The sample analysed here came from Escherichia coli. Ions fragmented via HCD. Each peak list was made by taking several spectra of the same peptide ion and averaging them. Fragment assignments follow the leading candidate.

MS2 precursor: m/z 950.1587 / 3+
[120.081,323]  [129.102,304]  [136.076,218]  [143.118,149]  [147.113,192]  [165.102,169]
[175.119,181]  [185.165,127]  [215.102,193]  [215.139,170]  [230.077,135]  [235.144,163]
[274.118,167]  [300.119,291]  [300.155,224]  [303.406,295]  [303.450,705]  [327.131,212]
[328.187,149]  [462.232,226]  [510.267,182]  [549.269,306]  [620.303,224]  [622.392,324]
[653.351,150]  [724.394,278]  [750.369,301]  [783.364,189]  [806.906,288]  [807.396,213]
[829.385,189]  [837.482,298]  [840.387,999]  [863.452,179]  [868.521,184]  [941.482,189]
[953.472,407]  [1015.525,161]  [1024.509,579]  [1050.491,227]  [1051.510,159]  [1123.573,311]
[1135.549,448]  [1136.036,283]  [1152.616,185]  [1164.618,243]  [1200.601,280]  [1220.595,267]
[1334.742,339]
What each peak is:
y1-H2O: 129.102
imm. Y: 136.076
y1: 147.113
b2: 215.102
internal-TL: 215.139
internal-SW: 274.118
internal-PSD: 300.119
b3: 328.187
y3: 462.232
y4: 549.269
y5: 620.303
b6-H2O: 653.351
b14(2+): 750.369
y6: 783.364
b15(2+): 806.906
b15(2+)+i: 807.396
y7: 840.387
b16(2+): 863.452
y8: 953.472
y9: 1024.509
y10: 1123.573
b11: 1200.601
Possible sequences:
1. DVLETLGTDKQPSDILVALGYASWEK, 99%
Modified residues: none; Elemental formula: C128H202N30O43; Explained intensity: 49%; Backbone bonds with an ion: 14 of 25; Stretches of unproven order: D1-V2, E4-Q11, P12-D14, W24-E25